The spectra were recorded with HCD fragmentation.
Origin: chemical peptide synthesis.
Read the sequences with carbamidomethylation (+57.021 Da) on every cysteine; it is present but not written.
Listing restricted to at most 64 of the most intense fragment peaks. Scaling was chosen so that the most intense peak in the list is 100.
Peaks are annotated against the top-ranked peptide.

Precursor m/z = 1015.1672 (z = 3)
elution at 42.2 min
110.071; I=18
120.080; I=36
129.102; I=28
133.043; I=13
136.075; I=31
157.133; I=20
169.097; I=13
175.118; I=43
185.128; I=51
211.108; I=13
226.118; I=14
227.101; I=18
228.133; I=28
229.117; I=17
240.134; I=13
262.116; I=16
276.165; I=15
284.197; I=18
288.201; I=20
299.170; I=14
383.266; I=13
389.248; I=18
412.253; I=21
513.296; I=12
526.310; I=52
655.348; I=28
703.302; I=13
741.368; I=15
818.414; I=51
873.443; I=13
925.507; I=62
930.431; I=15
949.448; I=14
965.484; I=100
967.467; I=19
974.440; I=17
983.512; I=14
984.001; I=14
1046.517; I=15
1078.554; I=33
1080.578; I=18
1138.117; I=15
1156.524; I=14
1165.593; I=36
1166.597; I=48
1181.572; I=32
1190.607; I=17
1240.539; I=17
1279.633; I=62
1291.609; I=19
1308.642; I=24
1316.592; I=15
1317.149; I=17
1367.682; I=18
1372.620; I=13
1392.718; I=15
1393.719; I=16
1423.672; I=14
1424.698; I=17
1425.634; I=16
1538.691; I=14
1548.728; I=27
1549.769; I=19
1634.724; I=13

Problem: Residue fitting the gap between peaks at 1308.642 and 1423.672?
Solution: Observed difference: 115.030. Matching residue: aspartate (D). Residue mass: 115.027.

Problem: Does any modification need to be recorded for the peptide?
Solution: None to report.

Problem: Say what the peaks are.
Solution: 175.118 y1 +R, 276.165 y2 +T, 389.248 y3 +L, 526.310 y4 +H, 655.348 y5 +E, 818.414 y6 +Y, 965.484 y7 +F, 1078.554 y8 +I, 1165.593 y9 +S, 1279.633 y10 +N, 1392.718 y11 +L, 185.128 b2 +LA, 284.197 b3 +V, 412.253 b4 +Q, 925.507 b8, 1308.642 b12, 1423.672 b13 +D, 974.440 y16-17^2+, 1291.609 b12-17, 1634.724 b15-17, 157.133 a2, 228.133 internal-VQ, 299.170 internal-AVQ, 110.071 H immonium, 120.080 F immonium, 136.075 Y immonium, 1166.597 y9 iso1, 1393.719 y11 iso1

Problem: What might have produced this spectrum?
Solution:
1) LAVQIERDPGNDDNNLNSIFYEHLTR, very high

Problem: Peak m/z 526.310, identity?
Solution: m/z 526.310 is due to y4, that is, the last 4 residues (HLTR), charge 1+.